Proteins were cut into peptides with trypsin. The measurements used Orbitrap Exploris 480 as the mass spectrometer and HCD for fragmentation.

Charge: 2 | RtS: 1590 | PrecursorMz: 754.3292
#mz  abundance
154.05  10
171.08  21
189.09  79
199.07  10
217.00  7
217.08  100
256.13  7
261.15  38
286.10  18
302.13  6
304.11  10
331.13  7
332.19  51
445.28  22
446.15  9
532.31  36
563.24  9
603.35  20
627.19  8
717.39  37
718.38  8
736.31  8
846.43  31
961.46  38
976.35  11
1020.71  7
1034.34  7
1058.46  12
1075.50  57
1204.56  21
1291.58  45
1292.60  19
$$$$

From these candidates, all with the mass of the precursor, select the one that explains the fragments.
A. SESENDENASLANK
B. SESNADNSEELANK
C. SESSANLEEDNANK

A fits best.

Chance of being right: 99%
Fragment annotation: 261.15 -> y2 | 332.19 -> y3 | 445.28 -> y4 | 532.31 -> y5 | 603.35 -> y6 | 717.39 -> y7 | 846.43 -> y8 | 961.46 -> y9 | 1075.50 -> y10 | 1204.56 -> y11 | 1291.58 -> y12 | 217.08 -> b2 | 304.11 -> b3 | 976.35 -> b9 | 1058.46 -> y10-NH3 | 199.07 -> b2-H2O | 286.10 -> b3-H2O | 189.09 -> a2 | 331.13 -> internal SEN | 446.15 -> internal SEND